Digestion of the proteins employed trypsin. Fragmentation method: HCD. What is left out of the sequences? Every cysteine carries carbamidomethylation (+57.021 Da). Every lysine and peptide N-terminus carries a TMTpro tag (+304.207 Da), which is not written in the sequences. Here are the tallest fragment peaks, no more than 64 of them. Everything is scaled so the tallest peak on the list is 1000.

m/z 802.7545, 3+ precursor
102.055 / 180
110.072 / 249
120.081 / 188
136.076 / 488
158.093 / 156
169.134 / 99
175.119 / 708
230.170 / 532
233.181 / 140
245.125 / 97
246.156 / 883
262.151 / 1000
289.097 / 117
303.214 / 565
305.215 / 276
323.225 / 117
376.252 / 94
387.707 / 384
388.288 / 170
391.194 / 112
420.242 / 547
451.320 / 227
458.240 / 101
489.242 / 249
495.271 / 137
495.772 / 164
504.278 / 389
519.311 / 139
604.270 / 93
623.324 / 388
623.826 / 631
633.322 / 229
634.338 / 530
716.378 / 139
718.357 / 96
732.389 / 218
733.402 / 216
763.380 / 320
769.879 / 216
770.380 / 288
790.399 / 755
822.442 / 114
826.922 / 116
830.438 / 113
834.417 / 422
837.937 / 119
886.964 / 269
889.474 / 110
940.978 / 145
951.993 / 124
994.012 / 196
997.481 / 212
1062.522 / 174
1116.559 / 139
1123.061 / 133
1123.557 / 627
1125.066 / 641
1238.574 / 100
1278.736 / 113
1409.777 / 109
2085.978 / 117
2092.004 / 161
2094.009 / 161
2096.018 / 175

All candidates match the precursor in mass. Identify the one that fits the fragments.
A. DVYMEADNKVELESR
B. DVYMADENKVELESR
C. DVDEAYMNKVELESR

The answer is DVDEAYMNKVELESR, option C.

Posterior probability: 0.99
Ion assignments:
- imm. E, 102.055
- imm. Y, 136.076
- y1-17, 158.093
- y1, 175.119
- y2-17, 245.125
- y2, 262.151
- cleaved tag, 305.215
- y3, 391.194
- b1, 420.242
- y4, 504.278
- b2, 519.311
- y5, 633.322
- b3, 634.338
- y6, 732.389
- b4, 763.380
- y11^2+, 822.442
- b5, 834.417
- b9^2+, 837.937
- y12^2+, 886.964
- b11^2+, 951.993
- y14^2+, 994.012
- b6, 997.481
- y8, 1278.736
- y9, 1409.777